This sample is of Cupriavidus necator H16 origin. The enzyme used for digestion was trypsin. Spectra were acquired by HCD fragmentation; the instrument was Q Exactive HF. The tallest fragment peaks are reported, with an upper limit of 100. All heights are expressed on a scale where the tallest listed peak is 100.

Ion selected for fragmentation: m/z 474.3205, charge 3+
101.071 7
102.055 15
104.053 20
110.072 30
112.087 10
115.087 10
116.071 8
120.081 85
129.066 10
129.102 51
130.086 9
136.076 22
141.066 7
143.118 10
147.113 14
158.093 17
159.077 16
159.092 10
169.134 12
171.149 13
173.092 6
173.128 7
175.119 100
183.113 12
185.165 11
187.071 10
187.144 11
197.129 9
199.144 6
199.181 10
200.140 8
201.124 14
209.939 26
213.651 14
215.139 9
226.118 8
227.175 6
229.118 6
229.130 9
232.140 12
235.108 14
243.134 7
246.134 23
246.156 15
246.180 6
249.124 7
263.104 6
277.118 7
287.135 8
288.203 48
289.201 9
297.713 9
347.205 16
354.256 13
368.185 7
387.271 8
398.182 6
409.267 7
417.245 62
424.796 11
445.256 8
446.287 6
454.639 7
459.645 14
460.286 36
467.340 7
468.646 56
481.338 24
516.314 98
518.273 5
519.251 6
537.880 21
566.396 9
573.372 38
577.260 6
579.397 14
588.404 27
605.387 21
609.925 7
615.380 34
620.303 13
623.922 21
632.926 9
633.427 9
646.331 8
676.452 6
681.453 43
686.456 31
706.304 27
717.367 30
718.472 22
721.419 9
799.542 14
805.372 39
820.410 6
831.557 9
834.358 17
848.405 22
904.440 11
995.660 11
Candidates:
#1 RLRPVILLLTAR: secure, 99%
PTMs: none
Elemental formula: C65H121N21O14
Calculated mass: 1419.9402 Da
Precursor error: -0.4 ppm
Share of listed intensity explained: 32%
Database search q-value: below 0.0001
Observed mass: 1419.940 Da
Fragment assignments: 112.087 Imm-R-NH3; 158.093 y1-NH3; 175.119 y1; 213.651 b3(2+); 229.130 y2-NH3; 246.156 y2; 347.205 y3; 409.267 b3-NH3; 424.796 b7(2+); 460.286 y4; 468.646 precursor-NH3(3+); 481.338 b8(2+); 537.880 b9(2+); 573.372 y5; 579.397 b10-H2O(2+); 588.404 b10(2+); 605.387 b5-NH3; 623.922 b11(2+); 632.926 y11(2+); 633.427 y11(2+) isotope; 686.456 y6; 718.472 b6-NH3; 799.542 y7; 831.557 b7-NH3; 995.660 y9